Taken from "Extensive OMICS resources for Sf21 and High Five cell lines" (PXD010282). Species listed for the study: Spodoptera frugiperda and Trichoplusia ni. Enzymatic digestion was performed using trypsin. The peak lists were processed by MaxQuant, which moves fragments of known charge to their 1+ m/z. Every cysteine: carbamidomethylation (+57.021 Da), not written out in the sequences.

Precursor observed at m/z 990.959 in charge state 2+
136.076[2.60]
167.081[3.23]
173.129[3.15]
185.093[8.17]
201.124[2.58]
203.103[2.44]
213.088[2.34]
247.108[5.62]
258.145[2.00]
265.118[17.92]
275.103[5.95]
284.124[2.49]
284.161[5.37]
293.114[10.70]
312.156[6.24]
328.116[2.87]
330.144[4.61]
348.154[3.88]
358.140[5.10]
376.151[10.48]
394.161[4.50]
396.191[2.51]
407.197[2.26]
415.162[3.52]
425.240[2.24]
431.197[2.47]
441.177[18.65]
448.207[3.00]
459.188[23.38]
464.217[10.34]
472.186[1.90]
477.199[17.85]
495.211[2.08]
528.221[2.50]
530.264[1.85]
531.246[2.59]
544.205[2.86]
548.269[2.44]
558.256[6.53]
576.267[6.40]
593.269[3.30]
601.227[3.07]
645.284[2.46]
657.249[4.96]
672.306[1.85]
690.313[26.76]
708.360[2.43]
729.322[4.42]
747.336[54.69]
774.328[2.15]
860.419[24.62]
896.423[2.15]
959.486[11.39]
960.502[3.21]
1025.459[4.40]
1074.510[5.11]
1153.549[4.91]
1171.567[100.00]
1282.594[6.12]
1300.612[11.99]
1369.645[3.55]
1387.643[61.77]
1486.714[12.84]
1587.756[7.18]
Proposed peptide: EYTTVSEPDVLGPEGMEK
Estimated confidence: very strong
Modifications: none
Molecular formula: C85H133N19O33S
Calculated mass: 1979.9034 Da
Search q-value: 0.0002
From protein: Defective in cullin neddylation protein (LOC113505934, A0A7E5WWS6)
Stretches of unproven order: E1-Y2, P13-E14, M16-K18
Peak annotations:
imm Y: 136.076
int. TV-CO: 173.129
int. PD-CO: 185.093
int. TV: 201.124
int. TT: 203.103
int. PD: 213.088
y2-H2O: 258.145
a2: 265.118
b2-H2O: 275.103
int. GPE: 284.124
b2: 293.114
int. PDV: 312.156
b3-H2O: 376.151
b3: 394.161
y3: 407.197
int. PEGM: 415.162
int. PDVL: 425.240
y4: 464.217
b4-H2O: 477.199
b4: 495.211
int. PEGME: 544.205
b5-H2O: 576.267
y6-H2O: 672.306
y6: 690.313
y7-H2O: 729.322
y7: 747.336
y8: 860.419
y9: 959.486
y10: 1074.510
y11-H2O: 1153.549
y11: 1171.567
y12-H2O: 1282.594
y12: 1300.612
y13: 1387.643
y14: 1486.714
y15: 1587.756